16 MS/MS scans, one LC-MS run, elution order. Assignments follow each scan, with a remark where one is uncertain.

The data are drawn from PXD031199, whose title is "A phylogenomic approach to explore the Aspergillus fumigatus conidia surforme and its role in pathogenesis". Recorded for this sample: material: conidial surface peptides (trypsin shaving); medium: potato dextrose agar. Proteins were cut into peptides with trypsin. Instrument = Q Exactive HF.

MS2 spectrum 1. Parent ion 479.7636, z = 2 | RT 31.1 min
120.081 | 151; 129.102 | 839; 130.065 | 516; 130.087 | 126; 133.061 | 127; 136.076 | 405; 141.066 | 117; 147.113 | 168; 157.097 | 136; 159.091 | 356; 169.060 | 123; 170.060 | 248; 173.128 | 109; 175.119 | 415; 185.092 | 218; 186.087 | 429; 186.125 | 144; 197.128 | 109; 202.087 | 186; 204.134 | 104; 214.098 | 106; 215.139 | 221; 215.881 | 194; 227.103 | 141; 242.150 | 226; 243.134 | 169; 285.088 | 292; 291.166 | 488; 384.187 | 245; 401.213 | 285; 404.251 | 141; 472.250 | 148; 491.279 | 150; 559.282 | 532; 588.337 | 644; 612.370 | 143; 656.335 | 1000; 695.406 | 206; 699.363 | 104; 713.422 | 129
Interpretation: GALEPSISGK (fairly confident, 95%) / AVAESPISGK (doubtful, 5%)
More than one sequence is compatible with the scan.
Mods: none; Intensity explained: 30%; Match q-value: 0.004
Peaks accounted for for the first candidate:
- y1, 147.113
- y2, 204.134
- y3, 291.166
- y4, 404.251
- y5, 491.279
- y6, 588.337
- b3, 242.150
- y1-H2O, 129.102
- y1-NH3, 130.087
- y2-H2O, 186.125
- y7-H2O, 699.363

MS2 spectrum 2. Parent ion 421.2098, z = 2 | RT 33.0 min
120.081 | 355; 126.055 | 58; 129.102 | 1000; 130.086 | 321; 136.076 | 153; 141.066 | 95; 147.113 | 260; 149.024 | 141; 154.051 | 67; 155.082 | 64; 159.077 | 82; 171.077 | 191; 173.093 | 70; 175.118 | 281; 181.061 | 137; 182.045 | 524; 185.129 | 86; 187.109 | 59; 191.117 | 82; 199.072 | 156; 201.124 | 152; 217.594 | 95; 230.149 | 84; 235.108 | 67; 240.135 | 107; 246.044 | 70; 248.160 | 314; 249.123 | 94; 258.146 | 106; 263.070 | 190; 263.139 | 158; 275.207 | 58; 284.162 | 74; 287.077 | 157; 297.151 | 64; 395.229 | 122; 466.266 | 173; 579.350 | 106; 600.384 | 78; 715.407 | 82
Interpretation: DM(ox)IAFTK (confident, 99%)
Mods: oxidation on M2; Intensity explained: 47%; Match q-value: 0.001
Peaks accounted for:
- y1, 147.113
- y2, 248.160
- y3, 395.229
- y4, 466.266
- y5, 579.350
- b2, 263.070
- y1-H2O, 129.102
- y1-NH3, 130.086
- y2-H2O, 230.149
- b2-CH4SO, 199.072
- imm. F, 120.081

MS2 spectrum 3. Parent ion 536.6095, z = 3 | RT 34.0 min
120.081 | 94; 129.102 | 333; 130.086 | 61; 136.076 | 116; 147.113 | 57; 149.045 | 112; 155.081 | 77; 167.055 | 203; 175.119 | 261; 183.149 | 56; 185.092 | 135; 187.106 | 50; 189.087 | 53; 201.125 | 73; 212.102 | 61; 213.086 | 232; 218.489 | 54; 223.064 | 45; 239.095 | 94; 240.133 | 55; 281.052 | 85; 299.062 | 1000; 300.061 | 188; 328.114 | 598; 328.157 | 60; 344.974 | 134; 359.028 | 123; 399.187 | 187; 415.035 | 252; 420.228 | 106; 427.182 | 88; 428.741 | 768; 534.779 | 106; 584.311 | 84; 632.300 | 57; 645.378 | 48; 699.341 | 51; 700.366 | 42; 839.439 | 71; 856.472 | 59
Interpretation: IPDDVPDPNGSAVRR (fairly confident, 90%)
Mods: none; Intensity explained: 36%; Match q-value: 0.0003
Peaks accounted for:
- y1, 175.119
- y6, 645.378
- y8, 856.472
- y8++, 428.741
- y10++, 534.779
- y11++, 584.311
- y13++, 699.341
- y8-NH3, 839.439
- y8-NH3++, 420.228
- a2, 183.149
- internal PDD, 328.114
- internal PDDV, 427.182

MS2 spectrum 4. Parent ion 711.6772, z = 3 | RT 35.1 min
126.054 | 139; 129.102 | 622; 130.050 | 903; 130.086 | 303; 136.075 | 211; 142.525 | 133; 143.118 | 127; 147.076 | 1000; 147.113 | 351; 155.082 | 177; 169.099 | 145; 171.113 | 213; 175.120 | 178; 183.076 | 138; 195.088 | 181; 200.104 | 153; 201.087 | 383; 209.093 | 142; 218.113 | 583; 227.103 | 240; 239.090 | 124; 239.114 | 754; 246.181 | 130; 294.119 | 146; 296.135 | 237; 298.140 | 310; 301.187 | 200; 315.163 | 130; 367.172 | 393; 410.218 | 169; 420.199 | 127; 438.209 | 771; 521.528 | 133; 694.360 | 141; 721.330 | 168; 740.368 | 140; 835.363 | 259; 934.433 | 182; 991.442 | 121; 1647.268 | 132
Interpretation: THGAAPADNVGKEPEAAGLEAQ (fairly confident, 90%)
Mods: none; Intensity explained: 68%; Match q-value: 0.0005
Peaks accounted for:
- y1, 147.076
- y2, 218.113
- b2, 239.114
- b3, 296.135
- b4, 367.172
- b5, 438.209
- b8, 721.330
- b9, 835.363
- b10, 934.433
- b11, 991.442
- y1-NH3, 130.050
- y2-H2O, 200.104
- y2-NH3, 201.087
- b5-H2O, 420.199
- internal GL-CO, 143.118
- internal AP, 169.099
- internal GL, 171.113
- internal HG, 195.088
- internal EP-H2O, 209.093
- internal EP, 227.103
- internal PEA, 298.140
- internal GKE, 315.163

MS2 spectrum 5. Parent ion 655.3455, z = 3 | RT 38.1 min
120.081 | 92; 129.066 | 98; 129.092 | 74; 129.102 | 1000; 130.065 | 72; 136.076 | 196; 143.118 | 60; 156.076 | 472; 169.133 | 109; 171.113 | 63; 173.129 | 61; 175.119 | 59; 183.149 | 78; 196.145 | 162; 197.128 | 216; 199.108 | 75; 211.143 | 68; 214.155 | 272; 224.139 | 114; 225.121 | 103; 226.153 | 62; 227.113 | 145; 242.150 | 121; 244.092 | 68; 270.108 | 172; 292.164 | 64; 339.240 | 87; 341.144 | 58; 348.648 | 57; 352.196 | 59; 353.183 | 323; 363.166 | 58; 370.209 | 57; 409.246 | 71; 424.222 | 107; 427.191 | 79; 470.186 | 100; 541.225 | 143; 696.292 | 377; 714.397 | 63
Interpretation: QLQAYKPTPIKPGDAEAH (fairly confident, 90%)
Mods: none; Intensity explained: 65%; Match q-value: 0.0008
Peaks accounted for:
- y1, 156.076
- y2, 227.113
- y4, 427.191
- y7, 696.292
- y7++, 348.648
- b2, 242.150
- b3, 370.209
- b2-H2O, 224.139
- b2-NH3, 225.121
- b3-H2O, 352.196
- b3-NH3, 353.183
- b4-NH3, 424.222
- b6-H2O, 714.397
- a2, 214.155
- internal PT-CO, 171.113
- internal PI-CO, 183.149
- internal PT, 199.108
- internal PI, 211.143
- internal KP, 226.153
- internal GDA, 244.092
- internal PGD, 270.108
- internal YK, 292.164
- internal PIK, 339.240
- internal PGDA, 341.144
- internal QAY, 363.166
- internal PTPI, 409.246
- internal PGDAE, 470.186
- internal PGDAEA, 541.225
- imm. Y, 136.076

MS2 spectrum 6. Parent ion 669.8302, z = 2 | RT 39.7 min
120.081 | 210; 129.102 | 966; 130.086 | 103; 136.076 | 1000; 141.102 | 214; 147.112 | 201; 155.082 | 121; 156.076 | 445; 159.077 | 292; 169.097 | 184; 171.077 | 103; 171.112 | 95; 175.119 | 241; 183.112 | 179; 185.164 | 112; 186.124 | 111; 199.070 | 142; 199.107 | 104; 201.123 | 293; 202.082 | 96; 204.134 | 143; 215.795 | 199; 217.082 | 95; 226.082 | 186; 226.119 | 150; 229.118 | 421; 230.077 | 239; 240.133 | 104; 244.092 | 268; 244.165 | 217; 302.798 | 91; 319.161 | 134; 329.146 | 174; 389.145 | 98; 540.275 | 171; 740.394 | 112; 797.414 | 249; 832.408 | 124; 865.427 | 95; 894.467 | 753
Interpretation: IDTDPGSLTYTR (confident, 99%)
Mods: none; Intensity explained: 35%; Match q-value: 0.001
Peaks accounted for:
- y1, 175.119
- y4, 540.275
- y6, 740.394
- y7, 797.414
- y8, 894.467
- b2, 229.118
- a2, 201.123
- imm. Y, 136.076

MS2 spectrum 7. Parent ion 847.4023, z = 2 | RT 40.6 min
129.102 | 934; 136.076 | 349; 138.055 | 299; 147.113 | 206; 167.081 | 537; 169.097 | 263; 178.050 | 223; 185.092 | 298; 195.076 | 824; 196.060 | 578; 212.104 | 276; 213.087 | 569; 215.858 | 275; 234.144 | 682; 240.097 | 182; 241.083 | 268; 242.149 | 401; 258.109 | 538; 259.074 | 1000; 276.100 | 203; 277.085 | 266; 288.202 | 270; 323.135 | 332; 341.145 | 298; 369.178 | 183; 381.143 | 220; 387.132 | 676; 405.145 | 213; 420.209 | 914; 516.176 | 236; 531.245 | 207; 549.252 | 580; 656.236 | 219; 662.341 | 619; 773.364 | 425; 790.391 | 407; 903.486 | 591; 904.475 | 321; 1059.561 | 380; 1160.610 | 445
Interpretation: EM(ox)QETGVIQLEGESK (confident, 99%)
Mods: oxidation on M2; Intensity explained: 66%; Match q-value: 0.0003
Peaks accounted for:
- y1, 147.113
- y2, 234.144
- y4, 420.209
- y5, 549.252
- y6, 662.341
- y7, 790.391
- y8, 903.486
- y10, 1059.561
- y11, 1160.610
- b2, 277.085
- b3, 405.145
- y1-H2O, 129.102
- y5-H2O, 531.245
- y7-NH3, 773.364
- b2-CH4SO, 213.087
- b2-H2O, 259.074
- b3-CH4SO, 341.145
- b3-H2O, 387.132
- b4-H2O, 516.176
- internal QE-H2O, 240.097
- internal IQ, 242.149
- internal QE, 258.109
- internal M(ox)Q, 276.100

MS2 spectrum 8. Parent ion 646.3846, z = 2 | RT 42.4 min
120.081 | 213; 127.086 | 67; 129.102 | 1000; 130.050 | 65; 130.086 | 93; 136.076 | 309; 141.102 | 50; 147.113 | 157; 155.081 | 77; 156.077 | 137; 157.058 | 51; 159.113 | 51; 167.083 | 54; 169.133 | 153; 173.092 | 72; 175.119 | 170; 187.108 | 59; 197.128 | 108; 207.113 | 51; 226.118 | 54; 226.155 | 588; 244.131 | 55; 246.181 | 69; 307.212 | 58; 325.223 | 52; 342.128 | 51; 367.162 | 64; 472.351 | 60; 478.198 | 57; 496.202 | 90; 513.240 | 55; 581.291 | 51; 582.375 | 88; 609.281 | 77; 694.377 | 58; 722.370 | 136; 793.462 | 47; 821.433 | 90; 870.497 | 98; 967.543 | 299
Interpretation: VPKPGPDEILVK (confident, 99%)
Mods: none; Intensity explained: 46%; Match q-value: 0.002
Peaks accounted for:
- y1, 147.113
- y2, 246.181
- y4, 472.351
- y8, 870.497
- y9, 967.543
- b2, 197.128
- b3, 325.223
- y1-H2O, 129.102
- y1-NH3, 130.086
- b3-H2O, 307.212
- a2, 169.133
- internal PDE, 342.128
- internal PGPD, 367.162
- internal PGPDE, 496.202

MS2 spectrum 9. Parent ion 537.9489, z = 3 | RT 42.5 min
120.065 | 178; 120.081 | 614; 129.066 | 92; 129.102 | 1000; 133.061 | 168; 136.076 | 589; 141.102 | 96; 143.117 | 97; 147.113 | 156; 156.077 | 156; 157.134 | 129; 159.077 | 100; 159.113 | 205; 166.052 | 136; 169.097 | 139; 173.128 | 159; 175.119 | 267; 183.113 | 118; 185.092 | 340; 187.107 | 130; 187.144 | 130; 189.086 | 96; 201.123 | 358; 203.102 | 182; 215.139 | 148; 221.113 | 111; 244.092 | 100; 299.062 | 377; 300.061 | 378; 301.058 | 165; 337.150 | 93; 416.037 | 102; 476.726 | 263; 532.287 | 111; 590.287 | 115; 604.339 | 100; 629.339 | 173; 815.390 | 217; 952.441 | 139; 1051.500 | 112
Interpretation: KGDATNLDHVQVLTT (fairly confident, 90%)
Mods: none; Intensity explained: 17%; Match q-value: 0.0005
Peaks accounted for:
- y1, 120.065
- y2, 221.113
- b8, 815.390
- b9, 952.441
- b9++, 476.726
- b10, 1051.500
- b11++, 590.287
- y2-H2O, 203.102
- b2-NH3, 169.097

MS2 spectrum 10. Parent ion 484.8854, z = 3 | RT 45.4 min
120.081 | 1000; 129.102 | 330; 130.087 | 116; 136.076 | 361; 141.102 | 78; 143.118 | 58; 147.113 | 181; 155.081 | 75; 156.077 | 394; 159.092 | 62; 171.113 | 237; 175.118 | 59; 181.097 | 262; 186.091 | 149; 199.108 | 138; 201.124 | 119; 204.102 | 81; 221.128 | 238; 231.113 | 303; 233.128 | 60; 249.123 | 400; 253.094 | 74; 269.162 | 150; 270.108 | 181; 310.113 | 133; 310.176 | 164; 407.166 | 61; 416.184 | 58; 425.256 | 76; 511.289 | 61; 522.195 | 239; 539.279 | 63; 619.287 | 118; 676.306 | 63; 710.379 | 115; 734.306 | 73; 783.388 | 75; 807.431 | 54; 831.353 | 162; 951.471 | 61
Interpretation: EFPTFPDGHDYK (fairly confident, 90%)
Mods: none; Intensity explained: 65%; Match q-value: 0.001
Peaks accounted for:
- y1, 147.113
- y2, 310.176
- y5, 619.287
- y6, 734.306
- y7, 831.353
- y7++, 416.184
- y1-H2O, 129.102
- y1-NH3, 130.087
- y3-H2O++, 204.102
- a2, 249.123
- internal PT-CO, 171.113
- internal PT-H2O, 181.097
- internal PT, 199.108
- internal HD, 253.094
- internal PDG, 270.108
- internal DGH, 310.113
- internal PDGH, 407.166
- internal PDGHD, 522.195
- imm. F, 120.081
- imm. Y, 136.076

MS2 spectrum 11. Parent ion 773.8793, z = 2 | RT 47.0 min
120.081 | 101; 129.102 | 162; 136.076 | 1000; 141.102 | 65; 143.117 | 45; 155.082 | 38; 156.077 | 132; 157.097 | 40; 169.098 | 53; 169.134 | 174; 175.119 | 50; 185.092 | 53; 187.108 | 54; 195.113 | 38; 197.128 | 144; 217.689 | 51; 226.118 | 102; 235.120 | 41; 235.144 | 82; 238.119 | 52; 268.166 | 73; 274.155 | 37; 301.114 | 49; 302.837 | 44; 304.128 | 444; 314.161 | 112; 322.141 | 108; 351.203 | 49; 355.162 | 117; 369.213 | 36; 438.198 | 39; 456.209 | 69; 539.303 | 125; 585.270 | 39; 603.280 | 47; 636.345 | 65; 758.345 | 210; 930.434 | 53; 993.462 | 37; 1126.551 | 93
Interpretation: GTYVPVATPQETFH (leaning, 65%)
Peaks accounted for:
- y1, 156.077
- y6, 758.345
- y8, 930.434
- y10, 1126.551
- b3, 322.141
- b3-H2O, 304.128
- internal VP-CO, 169.134
- internal VP, 197.128
- internal PQ, 226.118
- internal PVA, 268.166
- internal PQE, 355.162
- internal PVAT, 369.213
- internal TPQE, 456.209
- internal PQETF, 603.280
- imm. F, 120.081
- imm. Y, 136.076

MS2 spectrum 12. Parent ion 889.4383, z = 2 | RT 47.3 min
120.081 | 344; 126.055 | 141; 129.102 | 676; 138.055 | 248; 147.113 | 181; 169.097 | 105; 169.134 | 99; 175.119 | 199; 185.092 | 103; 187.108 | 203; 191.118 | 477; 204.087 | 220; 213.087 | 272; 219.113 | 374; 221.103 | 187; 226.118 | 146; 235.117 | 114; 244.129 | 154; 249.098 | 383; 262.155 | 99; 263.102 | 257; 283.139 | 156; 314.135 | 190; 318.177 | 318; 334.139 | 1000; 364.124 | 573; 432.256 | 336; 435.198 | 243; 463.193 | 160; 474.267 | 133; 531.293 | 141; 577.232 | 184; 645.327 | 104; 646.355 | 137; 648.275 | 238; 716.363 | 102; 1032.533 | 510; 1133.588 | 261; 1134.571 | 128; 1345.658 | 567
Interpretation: AFDVPDTPSTTVDSVAR (fairly confident, 90%)
Mods: none; Intensity explained: 51%; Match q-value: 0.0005
Peaks accounted for:
- y1, 175.119
- y4, 432.256
- y6, 646.355
- y10, 1032.533
- y11, 1133.588
- y13, 1345.658
- b2, 219.113
- b3, 334.139
- a2, 191.118
- internal SV-H2O, 169.097
- internal PS, 185.092
- internal SV, 187.108
- internal PD, 213.087
- internal FD, 263.102
- internal PDT, 314.135
- imm. F, 120.081

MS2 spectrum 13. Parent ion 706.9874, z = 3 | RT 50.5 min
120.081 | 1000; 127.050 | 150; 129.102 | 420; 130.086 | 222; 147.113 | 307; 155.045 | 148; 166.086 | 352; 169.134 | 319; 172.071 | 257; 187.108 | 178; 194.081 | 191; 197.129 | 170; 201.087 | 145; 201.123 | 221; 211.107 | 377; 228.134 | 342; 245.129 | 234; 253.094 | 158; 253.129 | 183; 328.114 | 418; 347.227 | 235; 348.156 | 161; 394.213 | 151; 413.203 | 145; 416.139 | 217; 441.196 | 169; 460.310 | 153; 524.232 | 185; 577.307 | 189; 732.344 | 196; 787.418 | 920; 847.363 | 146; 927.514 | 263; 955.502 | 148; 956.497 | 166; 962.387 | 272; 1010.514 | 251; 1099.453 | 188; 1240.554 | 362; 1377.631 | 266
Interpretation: VQNGEDVHDDQGRQFDIF (fairly confident, 90%)
Mods: none; Intensity explained: 30%; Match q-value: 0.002
Peaks accounted for:
- y1, 166.086
- y8, 1010.514
- y10, 1240.554
- y11, 1377.631
- b2, 228.134
- b2-NH3, 211.107
- internal NGED, 416.139
- imm. F, 120.081

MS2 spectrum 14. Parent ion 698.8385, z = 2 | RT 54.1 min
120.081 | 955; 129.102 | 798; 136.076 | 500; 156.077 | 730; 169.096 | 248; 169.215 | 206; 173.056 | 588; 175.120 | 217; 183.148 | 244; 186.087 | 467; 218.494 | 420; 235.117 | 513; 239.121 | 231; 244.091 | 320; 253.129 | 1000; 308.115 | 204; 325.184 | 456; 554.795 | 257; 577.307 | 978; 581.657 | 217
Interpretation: DGAGQMFIPLNPH (leaning, 75%)
Peaks accounted for:
- y1, 156.077
- y2, 253.129
- y5, 577.307
- b2, 173.056
- b3, 244.091
- y2-H2O, 235.117
- internal GQ, 186.087
- internal PLN, 325.184
- imm. F, 120.081

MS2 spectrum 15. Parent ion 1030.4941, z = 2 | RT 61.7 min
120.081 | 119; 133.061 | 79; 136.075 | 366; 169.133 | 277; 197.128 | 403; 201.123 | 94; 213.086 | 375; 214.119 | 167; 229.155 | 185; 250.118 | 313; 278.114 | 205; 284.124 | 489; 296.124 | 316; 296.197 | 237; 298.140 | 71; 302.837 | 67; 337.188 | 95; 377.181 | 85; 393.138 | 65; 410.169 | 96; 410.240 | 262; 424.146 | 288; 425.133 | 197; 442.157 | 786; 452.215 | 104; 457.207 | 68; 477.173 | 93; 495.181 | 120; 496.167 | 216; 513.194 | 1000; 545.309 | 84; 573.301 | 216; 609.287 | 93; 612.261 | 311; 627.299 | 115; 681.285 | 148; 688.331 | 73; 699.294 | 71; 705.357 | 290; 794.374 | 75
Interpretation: (fo)-SNPDAVSLEDTVVPVVNYN (tentative, 40%)
Peaks accounted for:
- y1, 133.061
- y2, 296.124
- y3, 410.169
- y6, 705.357
- b4, 442.157
- b5, 513.194
- b6, 612.261
- b7, 699.294
- y2-H2O, 278.114
- y3-NH3, 393.138
- y6-NH3, 688.331
- b4-H2O, 424.146
- b4-NH3, 425.133
- b5-H2O, 495.181
- b5-NH3, 496.167
- b7-H2O, 681.285
- b8-H2O, 794.374
- internal VP-CO, 169.133
- internal VP, 197.128
- internal SL, 201.123
- internal PD, 213.086
- internal VN, 214.119
- internal PDA, 284.124
- internal VVP, 296.197
- internal VNY, 377.181
- internal PVVN, 410.240
- internal PVVNY, 573.301
- imm. Y, 136.075

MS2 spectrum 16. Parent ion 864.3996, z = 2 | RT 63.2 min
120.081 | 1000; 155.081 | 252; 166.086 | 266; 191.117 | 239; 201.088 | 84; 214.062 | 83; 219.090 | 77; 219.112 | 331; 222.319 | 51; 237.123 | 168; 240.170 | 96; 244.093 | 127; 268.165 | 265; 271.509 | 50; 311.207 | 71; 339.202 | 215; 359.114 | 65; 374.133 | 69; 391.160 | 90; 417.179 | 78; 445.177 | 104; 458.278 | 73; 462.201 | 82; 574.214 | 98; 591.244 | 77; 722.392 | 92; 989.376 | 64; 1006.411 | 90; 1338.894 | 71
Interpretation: QDFAEATNEPGLAFAF (fairly confident, 90%)
Mods: none; Intensity explained: 78%; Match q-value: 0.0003
Peaks accounted for:
- y1, 166.086
- y2, 237.123
- y7, 722.392
- b2, 244.093
- b3, 391.160
- b4, 462.201
- b5, 591.244
- b9, 1006.411
- y2-H2O, 219.112
- b3-NH3, 374.133
- b4-NH3, 445.177
- b5-NH3, 574.214
- b9-NH3, 989.376
- internal PG, 155.081
- internal AE, 201.088
- internal PGL, 268.165
- internal PGLA, 339.202
- imm. F, 120.081